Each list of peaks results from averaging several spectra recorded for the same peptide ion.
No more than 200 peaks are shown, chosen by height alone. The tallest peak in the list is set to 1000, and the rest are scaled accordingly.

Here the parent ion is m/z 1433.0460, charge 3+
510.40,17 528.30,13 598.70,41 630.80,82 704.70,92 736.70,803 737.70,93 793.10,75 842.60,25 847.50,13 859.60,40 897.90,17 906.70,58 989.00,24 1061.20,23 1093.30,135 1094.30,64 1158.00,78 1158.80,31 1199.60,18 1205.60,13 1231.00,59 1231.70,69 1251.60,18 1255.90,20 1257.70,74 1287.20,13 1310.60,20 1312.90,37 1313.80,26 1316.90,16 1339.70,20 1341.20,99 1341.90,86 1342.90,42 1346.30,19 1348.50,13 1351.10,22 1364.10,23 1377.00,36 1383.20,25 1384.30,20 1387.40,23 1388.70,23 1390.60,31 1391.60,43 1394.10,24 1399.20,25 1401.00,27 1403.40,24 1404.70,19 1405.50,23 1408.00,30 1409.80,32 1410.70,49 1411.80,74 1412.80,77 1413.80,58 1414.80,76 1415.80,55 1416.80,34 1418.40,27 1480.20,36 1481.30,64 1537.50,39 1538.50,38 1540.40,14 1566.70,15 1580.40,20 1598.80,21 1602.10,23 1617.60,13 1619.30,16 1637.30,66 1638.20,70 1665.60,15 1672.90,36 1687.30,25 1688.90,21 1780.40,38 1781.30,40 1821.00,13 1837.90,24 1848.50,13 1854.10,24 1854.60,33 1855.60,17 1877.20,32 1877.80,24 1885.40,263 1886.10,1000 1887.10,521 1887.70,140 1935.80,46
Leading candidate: VIDTVPLGEVAEDMFGYFEPLYQVIPDM[Oxidation]PRPPETFLR [0.99]
Mods: oxidation on M28
Elemental formula: C199H298N44O58S2
Theoretical neutral mass: 4296.1163 Da
Protein match: Acyl-CoA-binding domain-containing protein 4 (Acbd4, Q6DGF9)
Protein's organism: Rattus norvegicus
Annotated peaks: 630.80 y10^2+, 736.70 y12^2+, 859.60 y7, 1093.30 y18^2+, 1312.90 y21^2+, 1341.20 y22^2+, 1414.80 y23^2+, 1480.20 y24^2+, 1598.80 b15-18, 1687.30 y28^2+, 1780.40 y30^2+, 1885.40 y32^2+

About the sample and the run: The biological source of the sample is Rattus norvegicus. Fragmentation was done with CID. Fragment m/z values are accurate only to about 0.5.